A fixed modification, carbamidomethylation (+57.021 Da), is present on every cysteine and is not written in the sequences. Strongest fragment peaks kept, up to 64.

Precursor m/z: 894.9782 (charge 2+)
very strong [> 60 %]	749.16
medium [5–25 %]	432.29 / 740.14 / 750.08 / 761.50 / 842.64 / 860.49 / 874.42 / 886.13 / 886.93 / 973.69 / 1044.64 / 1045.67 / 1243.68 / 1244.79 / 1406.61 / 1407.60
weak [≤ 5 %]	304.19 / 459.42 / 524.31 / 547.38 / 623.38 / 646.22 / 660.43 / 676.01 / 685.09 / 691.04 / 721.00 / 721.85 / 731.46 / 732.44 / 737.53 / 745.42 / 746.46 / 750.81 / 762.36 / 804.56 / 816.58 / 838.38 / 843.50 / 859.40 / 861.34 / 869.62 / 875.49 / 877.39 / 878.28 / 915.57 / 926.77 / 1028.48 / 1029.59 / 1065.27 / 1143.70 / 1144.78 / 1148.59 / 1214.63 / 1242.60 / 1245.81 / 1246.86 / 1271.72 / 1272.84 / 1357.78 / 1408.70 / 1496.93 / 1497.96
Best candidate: YEPQGAVAVITIDREK [99%]
Modifications: none
Chemical formula: C79H129N21O26
Intensity explained: 61%
Order taken from the database: Y1-E2, P3-Q4, G5-A6, R14-K16
Marked peaks:
mz,ion
432.29,y3
646.22,b6
660.43,y5
740.14,y14-H2O 2+
745.42,b7
749.16,y14 2+
761.50,y6
762.36,y6 isotope
816.58,b8
874.42,y7
875.49,y7 isotope
886.13,prec-H2O 2+
915.57,b9
973.69,y8
1028.48,b10
1029.59,b10 isotope
1044.64,y9
1045.67,y9 isotope
1143.70,y10
1144.78,y10 isotope
1242.60,b12
1271.72,y12
1272.84,y12 isotope
1357.78,b13

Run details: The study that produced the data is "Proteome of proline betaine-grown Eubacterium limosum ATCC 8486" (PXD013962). The material is from Eubacterium limosum. The study asks which enzymes let the human gut acetogen Eubacterium limosum demethylate proline betaine to N-methyl proline. Cells grown on defined medium with proline betaine were profiled by proteomics, and the proteomes were compared with lactate-grown cells to find the proline betaine:tetrahydrofolate methyltransferase system. Sample details: strain: ATCC 8486; material: cells; medium: defined medium with 50 mM proline betaine; treatment: growth substrate proline betaine. Enzymatic digestion was performed using trypsin. Acquisition was done on Orbitrap Fusion. Fragment m/z values are accurate only to about 0.5.